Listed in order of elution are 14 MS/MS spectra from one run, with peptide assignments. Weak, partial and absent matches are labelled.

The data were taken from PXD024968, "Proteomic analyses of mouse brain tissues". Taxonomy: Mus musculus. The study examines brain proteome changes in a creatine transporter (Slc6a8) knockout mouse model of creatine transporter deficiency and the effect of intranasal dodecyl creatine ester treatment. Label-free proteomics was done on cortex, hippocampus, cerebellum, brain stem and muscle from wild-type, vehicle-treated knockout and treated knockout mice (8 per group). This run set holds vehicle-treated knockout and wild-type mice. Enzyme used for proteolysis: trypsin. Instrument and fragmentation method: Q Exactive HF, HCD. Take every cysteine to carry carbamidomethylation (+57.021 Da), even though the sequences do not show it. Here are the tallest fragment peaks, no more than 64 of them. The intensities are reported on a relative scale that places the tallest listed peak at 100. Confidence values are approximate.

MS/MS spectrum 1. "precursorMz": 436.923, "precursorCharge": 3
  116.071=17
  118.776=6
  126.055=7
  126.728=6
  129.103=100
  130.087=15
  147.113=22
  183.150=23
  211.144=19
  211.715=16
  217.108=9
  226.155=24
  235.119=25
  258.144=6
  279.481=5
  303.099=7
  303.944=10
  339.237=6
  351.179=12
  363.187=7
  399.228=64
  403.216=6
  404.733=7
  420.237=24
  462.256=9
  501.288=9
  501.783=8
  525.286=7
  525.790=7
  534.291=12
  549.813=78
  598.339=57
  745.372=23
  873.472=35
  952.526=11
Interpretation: IPPKKGPEVSEK, probability 0.99
Chemical formula: C59H101N15O18
Fragment matches:
147.113  y1+
363.187  y3+
462.256  y4+
745.372  y7+
873.472  y8+
501.288  y9++
549.813  y10++
598.339  y11++
399.228  y11+++
211.144  b2+
129.103  y1-H2O+
130.087  y1-NH3+
258.144  y2-H2O+
183.150  a2+
226.155  int PK

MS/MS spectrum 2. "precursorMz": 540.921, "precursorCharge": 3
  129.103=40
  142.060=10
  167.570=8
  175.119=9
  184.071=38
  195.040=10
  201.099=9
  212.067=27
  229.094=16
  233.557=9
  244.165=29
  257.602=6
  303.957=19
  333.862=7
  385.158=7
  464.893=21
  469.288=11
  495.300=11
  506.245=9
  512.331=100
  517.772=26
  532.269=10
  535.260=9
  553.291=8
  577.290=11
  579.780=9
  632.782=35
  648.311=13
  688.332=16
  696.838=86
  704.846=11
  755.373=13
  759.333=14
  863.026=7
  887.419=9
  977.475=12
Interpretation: NNPHRDFYNCRK, probability 0.90
Chemical formula: C68H101N25O20S
Fragment matches:
577.290  y4+
887.419  y6+
579.780  y8++
648.311  y9++
696.838  y10++
464.893  y10+++
229.094  b2+
129.103  y1-H2O+
688.332  y10-NH3++
212.067  b2-NH3+
201.099  a2+

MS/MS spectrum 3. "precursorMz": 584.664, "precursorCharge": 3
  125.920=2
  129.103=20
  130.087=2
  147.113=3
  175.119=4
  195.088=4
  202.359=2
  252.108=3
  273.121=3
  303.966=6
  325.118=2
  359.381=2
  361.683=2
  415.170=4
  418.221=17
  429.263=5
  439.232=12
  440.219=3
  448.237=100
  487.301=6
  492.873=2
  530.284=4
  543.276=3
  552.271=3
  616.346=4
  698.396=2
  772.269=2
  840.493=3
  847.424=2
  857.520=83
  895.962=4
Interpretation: RLEDGIPNQALREIK, probability 0.40
Fragment matches:
147.113  y1+
857.520  y7+
429.263  y7++
448.237  b8++
129.103  y1-H2O+
130.087  y1-NH3+
840.493  y7-NH3+
439.232  b8-H2O++

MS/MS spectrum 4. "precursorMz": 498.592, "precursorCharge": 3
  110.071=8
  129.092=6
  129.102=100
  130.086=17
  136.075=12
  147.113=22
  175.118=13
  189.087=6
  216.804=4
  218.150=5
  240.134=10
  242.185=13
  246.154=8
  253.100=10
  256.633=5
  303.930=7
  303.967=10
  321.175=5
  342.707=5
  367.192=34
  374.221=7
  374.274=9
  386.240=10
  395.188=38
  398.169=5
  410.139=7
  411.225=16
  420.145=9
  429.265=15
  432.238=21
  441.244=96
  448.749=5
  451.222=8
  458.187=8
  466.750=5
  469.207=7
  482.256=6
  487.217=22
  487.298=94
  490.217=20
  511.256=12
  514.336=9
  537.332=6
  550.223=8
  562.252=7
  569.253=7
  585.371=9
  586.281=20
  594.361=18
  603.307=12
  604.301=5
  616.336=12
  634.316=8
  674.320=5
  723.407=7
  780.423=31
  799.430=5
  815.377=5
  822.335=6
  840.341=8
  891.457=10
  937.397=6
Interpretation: KQDDVQGEGYKVK, probability 0.99
Chemical formula: C64H104N18O23
Fragment matches:
147.113  y1+
374.274  y3+
537.332  y4+
594.361  y5+
723.407  y6+
780.423  y7+
487.217  b4+
586.281  b5+
674.320  b12++
129.102  y1-H2O+
130.086  y1-NH3+
891.457  y8-NH3+
240.134  b2-NH3+
469.207  b4-H2O+
569.253  b5-NH3+
458.187  int QDDV
136.075  immonium Y

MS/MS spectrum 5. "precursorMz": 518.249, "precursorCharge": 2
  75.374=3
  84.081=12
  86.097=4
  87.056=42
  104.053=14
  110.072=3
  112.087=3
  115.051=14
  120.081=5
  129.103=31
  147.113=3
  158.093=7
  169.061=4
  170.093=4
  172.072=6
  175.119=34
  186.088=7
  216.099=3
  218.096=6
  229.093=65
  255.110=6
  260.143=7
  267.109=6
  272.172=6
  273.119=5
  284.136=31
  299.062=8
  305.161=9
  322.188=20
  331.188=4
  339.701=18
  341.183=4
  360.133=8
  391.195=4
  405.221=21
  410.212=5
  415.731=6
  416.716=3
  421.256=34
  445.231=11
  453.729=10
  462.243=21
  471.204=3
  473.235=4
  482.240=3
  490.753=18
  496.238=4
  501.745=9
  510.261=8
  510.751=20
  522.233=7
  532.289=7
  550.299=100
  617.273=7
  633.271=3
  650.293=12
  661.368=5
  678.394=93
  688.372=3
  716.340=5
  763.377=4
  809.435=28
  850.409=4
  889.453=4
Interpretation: ANSLQMSER, probability 0.90
Chemical formula: C40H70N14O16S
Fragment matches:
175.119  y1+
391.195  y3+
522.233  y4+
650.293  y5+
763.377  y6+
850.409  y7+
186.088  b2+
273.119  b3+
633.271  y5-NH3+
169.061  b2-NH3+
255.110  b3-H2O+
158.093  a2+
86.097  immonium L/I
87.056  immonium N
104.053  immonium M
112.087  immonium R-NH3

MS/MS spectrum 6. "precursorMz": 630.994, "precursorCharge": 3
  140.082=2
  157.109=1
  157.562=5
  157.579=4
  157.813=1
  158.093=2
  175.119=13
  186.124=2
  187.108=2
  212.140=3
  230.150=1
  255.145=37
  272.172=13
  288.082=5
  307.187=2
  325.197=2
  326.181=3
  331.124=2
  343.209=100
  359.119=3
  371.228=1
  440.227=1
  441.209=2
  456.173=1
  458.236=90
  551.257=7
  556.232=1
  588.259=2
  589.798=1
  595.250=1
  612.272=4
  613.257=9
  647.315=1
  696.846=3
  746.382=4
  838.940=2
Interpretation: DVGKVVDSDRPEGSKFR, probability 0.90
Chemical formula: C80H131N25O28
Fragment matches:
175.119  y1+
589.798  y10++
647.315  y11++
696.846  y12++
746.382  y13++
838.940  y15++
157.109  y1-H2O+
158.093  y1-NH3+
187.108  a2+

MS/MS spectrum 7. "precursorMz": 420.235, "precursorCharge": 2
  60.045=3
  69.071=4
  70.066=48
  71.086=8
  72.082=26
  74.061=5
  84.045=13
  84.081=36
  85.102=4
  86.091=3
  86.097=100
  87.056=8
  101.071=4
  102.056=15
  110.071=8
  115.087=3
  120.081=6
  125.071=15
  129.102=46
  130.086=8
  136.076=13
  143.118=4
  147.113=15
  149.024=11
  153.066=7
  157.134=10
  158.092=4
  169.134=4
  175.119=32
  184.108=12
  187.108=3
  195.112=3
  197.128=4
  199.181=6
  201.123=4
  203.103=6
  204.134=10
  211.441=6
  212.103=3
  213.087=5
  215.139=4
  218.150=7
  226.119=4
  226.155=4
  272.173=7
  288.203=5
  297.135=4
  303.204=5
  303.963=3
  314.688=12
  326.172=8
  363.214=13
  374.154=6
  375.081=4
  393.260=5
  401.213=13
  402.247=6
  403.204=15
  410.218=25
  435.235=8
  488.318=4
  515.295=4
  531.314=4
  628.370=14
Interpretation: NPPDIVGK, probability 0.99
Chemical formula: C37H62N10O12
Fragment matches:
147.113  y1+
204.134  y2+
303.204  y3+
531.314  y5+
628.370  y6+
314.688  y6++
363.214  y7++
212.103  b2+
129.102  y1-H2O+
130.086  y1-NH3+
187.108  y2-NH3+
87.056  a1+
184.108  a2+
326.172  int PDI
70.066  immonium P
72.082  immonium V
84.081  immonium K-NH3
86.097  immonium L/I

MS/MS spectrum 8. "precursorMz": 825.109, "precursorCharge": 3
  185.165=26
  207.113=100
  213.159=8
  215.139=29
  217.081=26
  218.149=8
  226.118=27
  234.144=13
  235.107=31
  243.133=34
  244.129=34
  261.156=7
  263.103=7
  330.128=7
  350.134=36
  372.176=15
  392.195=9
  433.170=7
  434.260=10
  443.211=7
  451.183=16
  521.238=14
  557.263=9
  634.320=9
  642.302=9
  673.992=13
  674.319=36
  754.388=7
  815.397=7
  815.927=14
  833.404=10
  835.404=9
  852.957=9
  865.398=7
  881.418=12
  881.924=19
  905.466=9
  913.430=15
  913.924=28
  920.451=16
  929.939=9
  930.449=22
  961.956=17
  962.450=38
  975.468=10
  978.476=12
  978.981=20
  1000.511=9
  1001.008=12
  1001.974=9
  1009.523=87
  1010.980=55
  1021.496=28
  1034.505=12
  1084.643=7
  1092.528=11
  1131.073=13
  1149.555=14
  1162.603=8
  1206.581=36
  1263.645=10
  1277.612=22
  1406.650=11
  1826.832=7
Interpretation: VIDKPTDTLNITKEEVSRSEAK, probability 0.90
Chemical formula: C105H181N29O39
Fragment matches:
218.149  y2+
905.466  y8+
1034.505  y9+
1162.603  y10+
1263.645  y11+
852.957  y15++
1009.523  y18++
1131.073  y20++
754.388  y20+++
213.159  b2+
1000.511  y18-H2O++
1001.008  y18-NH3++
185.165  a2+
Likely also present: LEEAGGATSAQIEMNK, 2+, precursor 824.89. Ions: b2+ 243.133, y2+ 261.156, b3+ 372.176, y3+ 392.195, b4+ 443.211, y4+ 521.238, y5+ 634.320, y8+ 920.451, y9+ 1021.496, y10+ 1092.528, y11+ 1149.555, y12+ 1206.581, y13+ 1277.612, y14+ 1406.650

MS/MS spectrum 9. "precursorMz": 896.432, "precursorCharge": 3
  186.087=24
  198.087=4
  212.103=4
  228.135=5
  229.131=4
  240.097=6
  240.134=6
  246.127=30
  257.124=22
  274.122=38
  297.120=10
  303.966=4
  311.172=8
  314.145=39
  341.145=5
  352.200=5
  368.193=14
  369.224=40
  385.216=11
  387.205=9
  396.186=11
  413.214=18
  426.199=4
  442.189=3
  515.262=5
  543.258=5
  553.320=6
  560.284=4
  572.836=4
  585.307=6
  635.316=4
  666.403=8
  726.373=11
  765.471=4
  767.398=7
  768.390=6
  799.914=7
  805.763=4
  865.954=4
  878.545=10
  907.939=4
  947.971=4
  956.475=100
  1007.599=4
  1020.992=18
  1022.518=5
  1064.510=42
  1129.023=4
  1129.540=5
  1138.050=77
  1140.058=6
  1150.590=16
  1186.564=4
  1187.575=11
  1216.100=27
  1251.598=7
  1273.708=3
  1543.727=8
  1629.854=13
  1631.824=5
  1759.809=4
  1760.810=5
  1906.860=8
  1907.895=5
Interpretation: NAAGVFSEPSESTGAITARDEVEPPR, probability 0.90
Chemical formula: C113H179N33O43
Fragment matches:
369.224  y3+
726.373  y6+
585.307  y10++
799.914  y15++
907.939  y17++
956.475  y18++
1020.992  y19++
1064.510  y20++
1138.050  y21++
1187.575  y22++
1216.100  y23++
1251.598  y24++
186.087  b2+
257.124  b3+
314.145  b4+
413.214  b5+
560.284  b6+
352.200  y3-NH3+
947.971  y18-NH3++
1129.023  y21-H2O++
1129.540  y21-NH3++
240.097  b3-NH3+
297.120  b4-NH3+
396.186  b5-NH3+
543.258  b6-NH3+
229.131  a3+
228.135  int AGV

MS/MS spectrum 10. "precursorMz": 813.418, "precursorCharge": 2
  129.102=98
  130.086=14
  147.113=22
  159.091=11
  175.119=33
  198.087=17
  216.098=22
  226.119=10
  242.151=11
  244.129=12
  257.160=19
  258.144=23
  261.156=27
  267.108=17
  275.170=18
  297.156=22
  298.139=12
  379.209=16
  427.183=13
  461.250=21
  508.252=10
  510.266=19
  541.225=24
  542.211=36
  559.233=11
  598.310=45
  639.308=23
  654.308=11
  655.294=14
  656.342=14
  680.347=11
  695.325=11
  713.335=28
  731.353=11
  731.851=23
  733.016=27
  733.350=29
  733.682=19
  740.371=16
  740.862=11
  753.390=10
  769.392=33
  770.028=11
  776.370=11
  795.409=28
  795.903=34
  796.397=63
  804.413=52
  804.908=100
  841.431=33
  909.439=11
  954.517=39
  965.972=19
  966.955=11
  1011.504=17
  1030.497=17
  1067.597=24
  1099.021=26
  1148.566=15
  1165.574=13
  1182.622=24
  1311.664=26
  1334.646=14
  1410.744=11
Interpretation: QSVEDILKDHWQK, probability 0.99
Chemical formula: C72H112N20O23
Fragment matches:
147.113  y1+
275.170  y2+
461.250  y3+
598.310  y4+
713.335  y5+
841.431  y6+
954.517  y7+
1067.597  y8+
1182.622  y9+
1311.664  y10+
656.342  y10++
1410.744  y11+
216.098  b2+
559.233  b5+
1165.574  b10+
740.371  b12++
129.102  y1-H2O+
130.086  y1-NH3+
257.160  y2-H2O+
258.144  y2-NH3+
695.325  y5-H2O+
198.087  b2-H2O+
297.156  b3-H2O+
298.139  b3-NH3+
427.183  b4-NH3+
541.225  b5-H2O+
542.211  b5-NH3+
654.308  b6-H2O+
655.294  b6-NH3+
1011.504  b9-NH3+
1148.566  b10-NH3+
1334.646  b11-NH3+
731.353  b12-H2O++
731.851  b12-NH3++
804.413  p-H2O++
804.908  p-NH3++
244.129  int KD
159.091  immonium W

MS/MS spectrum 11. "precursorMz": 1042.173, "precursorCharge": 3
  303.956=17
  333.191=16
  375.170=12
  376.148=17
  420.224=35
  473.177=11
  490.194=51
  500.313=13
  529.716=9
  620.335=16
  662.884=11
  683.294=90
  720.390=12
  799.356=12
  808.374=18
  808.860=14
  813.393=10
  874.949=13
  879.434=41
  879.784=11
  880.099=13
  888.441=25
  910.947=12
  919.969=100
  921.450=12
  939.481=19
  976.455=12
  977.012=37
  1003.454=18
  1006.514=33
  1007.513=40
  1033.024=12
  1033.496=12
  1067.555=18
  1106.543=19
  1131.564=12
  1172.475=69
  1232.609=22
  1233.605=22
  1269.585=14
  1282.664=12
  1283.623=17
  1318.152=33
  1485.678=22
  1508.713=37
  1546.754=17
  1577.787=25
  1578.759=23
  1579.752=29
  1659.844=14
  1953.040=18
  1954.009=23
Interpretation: NPYDPPGRCDPPVISNITKDHMTVSWK, probability 0.90
Chemical formula: C137H210N38O42S2
Fragment matches:
333.191  y2+
420.224  y3+
620.335  y5+
888.441  y7+
1003.454  y8+
1131.564  y9+
1232.609  y10+
1546.754  y13+
1659.844  y14+
1953.040  y17+
977.012  y17++
1318.152  y23++
375.170  b3+
490.194  b4+
1172.475  b10+
1578.759  b14+
919.969  y16-NH3++
376.148  int PYD
683.294  int PPGRCD
1233.605  y10+ iso1
1579.752  b14+ iso1

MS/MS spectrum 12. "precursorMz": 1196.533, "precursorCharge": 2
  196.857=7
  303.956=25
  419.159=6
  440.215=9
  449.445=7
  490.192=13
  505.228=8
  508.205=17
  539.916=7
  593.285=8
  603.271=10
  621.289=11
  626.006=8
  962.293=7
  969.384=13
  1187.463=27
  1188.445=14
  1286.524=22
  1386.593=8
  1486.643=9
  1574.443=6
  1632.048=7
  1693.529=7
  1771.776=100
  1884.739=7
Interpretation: SAYDALPSTTVVSMACCASGSTR, probability 0.90
Chemical formula: C96H158N28O37S3
Fragment matches:
969.384  y9+
1187.463  y11+
1286.524  y12+
1486.643  y14+
1771.776  y17+
508.205  b5+
621.289  b6+
419.159  b4-H2O+
490.192  b5-H2O+
603.271  b6-H2O+

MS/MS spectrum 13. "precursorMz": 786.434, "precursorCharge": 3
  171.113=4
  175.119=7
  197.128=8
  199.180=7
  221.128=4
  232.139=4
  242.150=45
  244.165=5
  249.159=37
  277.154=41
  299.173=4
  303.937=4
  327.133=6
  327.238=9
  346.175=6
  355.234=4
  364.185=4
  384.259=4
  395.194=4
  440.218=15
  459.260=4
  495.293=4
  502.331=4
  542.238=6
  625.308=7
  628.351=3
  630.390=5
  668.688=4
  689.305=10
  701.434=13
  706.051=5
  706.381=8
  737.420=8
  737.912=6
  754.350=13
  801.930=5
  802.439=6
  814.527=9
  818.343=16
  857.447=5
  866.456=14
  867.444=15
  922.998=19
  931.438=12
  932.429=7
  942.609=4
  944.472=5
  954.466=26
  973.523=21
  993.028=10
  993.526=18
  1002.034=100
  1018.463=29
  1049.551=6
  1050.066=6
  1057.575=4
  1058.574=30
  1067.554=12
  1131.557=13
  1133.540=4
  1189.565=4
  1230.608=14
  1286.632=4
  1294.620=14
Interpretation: AGLLGTLEEMRDEKLAQLITR, probability 0.99
Chemical formula: C101H177N29O33S
Fragment matches:
175.119  y1+
502.331  y4+
630.390  y5+
701.434  y6+
942.609  y8+
737.420  y12++
801.930  y13++
866.456  y14++
922.998  y15++
973.523  y16++
1002.034  y17++
1058.574  y18++
706.051  y18+++
242.150  b3+
355.234  b4+
1286.632  b12+
857.447  y14-H2O++
993.028  y17-H2O++
993.526  y17-NH3++
1050.066  y18-NH3++
495.293  b6-H2O+
327.238  a4+
171.113  int GL
706.381  y18+++ iso1
802.439  y13++ iso1

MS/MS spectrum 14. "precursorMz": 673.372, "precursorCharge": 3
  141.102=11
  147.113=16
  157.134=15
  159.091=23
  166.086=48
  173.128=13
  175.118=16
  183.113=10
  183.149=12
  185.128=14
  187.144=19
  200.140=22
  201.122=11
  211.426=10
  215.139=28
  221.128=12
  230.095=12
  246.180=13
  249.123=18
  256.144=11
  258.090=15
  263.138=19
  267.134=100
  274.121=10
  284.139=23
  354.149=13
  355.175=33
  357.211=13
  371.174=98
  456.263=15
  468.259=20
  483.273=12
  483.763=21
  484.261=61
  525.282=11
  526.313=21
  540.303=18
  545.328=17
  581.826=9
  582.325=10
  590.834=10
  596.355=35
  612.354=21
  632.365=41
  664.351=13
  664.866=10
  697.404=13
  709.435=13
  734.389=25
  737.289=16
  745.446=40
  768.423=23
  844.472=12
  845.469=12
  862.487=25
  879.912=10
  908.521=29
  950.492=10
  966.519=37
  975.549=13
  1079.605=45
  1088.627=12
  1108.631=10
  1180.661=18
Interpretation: MAASRLPPAALTLKQFM[Oxidation]R, probability 0.90
Chemical formula: C89H152N26O23S2
Fragment matches:
175.118  y1+
908.521  y16++
274.121  b3+
966.519  b10+
483.763  b10++
1079.605  b11+
540.303  b11++
1180.661  b12+
590.834  b12++
581.826  b12-H2O++
582.325  b12-NH3++
Likely also present: MTFENNVASLYLSGIEVK, 3+, precursor 672.34. Ions: y1+ 147.113, y2+ 246.180, y5+ 545.328, y6+ 632.365, b6+ 737.289, y7+ 745.446, y10+ 1108.631